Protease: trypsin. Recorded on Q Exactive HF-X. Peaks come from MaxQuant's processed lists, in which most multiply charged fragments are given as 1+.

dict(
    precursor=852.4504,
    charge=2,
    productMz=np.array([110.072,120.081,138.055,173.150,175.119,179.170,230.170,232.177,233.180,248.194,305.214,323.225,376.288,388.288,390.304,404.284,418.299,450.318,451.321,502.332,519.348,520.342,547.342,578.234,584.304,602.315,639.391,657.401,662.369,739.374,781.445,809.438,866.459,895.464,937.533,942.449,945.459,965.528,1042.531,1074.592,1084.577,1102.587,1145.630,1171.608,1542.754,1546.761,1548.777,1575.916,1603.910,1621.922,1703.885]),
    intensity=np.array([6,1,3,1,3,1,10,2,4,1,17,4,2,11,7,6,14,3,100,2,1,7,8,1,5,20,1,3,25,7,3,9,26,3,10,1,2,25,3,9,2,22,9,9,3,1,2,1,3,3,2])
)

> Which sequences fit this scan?
(tmtpro)-IEDFGVHC(triox)K(tmtpro) (high, 90%)

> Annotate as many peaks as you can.
y1+ (451.321), y2+ (602.315), y3+ (739.374), y5+ (895.464), y6+ (1042.531), b1+ (418.299), b2+ (547.342), b3+ (662.369), b4+ (809.438), b5+ (866.459), b6+ (965.528), b7+ (1102.587), y2-H2O+ (584.304), b7-H2O+ (1084.577), a1+ (390.304), a2+ (519.348), a4+ (781.445), a6+ (937.533), a7+ (1074.592), prec+ (1703.885), imm(H) (110.072), imm(F) (120.081), tag ion (305.214)

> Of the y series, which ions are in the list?
y1, y2, y3, y5 and y6.

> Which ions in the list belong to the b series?
b1, b2, b3, b4, b5, b6 and b7.